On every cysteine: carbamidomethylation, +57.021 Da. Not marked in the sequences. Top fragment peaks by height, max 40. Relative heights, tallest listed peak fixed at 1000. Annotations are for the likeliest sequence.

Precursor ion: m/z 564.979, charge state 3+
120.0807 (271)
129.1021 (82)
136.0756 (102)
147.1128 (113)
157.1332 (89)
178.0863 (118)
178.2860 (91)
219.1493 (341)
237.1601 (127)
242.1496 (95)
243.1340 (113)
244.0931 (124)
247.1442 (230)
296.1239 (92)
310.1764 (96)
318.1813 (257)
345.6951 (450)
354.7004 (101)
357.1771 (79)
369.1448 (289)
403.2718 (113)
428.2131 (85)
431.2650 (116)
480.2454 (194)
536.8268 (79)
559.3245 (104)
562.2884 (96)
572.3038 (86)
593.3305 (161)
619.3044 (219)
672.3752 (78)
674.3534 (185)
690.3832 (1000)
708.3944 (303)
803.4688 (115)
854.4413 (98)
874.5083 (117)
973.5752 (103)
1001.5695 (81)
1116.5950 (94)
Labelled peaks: 147.1128 [y1], 310.1764 [y2], 708.3944 [y6], 354.7004 [y6(2+)], 247.1442 [b2], 318.1813 [b3], 431.2650 [b4], 559.3245 [b5], 674.3534 [b6], 129.1021 [y1-H2O], 480.2454 [y4-H2O], 593.3305 [y5-H2O], 690.3832 [y6-H2O], 345.6951 [y6-H2O(2+)], 803.4688 [y7-H2O], 1001.5695 [y9-H2O], 1116.5950 [y10-H2O], 854.4413 [b8-H2O], 219.1493 [a2], 403.2718 [a4], 242.1496 [internal-IQ], 244.0931 [internal-QD], 357.1771 [internal-IQD], 428.2131 [internal-AIQD], 562.2884 [internal-PLTSY], 120.0807 [imm(F)], 136.0756 [imm(Y)]
Putative peptide: VFAIQDPTLPLTSYK, probability 0.99
Modified residues: none
Formula: C80H125N17O23
Explained intensity: 76%
Protein match: Phosphoinositide 3-kinase regulatory subunit 4 (PIK3R4, Q99570)
Position in protein: 54-68

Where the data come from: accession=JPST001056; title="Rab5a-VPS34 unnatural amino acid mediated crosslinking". The sample is from Homo sapiens. The study maps where GTP-bound Rab5a binds the human VPS34 lipid kinase complex II, using a Rab5a mutant carrying the crosslinking unnatural amino acid BrCO6K at position 84. Purified VPS34 alone or complex II was incubated with Rab5a-GTP-BrCO6K. The crosslinked gel band near 126 kDa from each reaction was analysed by LC-MS/MS to identify crosslinked residues. Recorded for this sample: material: SDS-PAGE gel band of crosslinked product (~126 kDa); treatment: crosslinking with Rab5a(Q79L)-GTP carrying BrCO6K at position 84; crosslinking partner: VPS34 complex II. Enzymatic digestion was performed using trypsin. The instrument in this experiment was Orbitrap Fusion Lumos.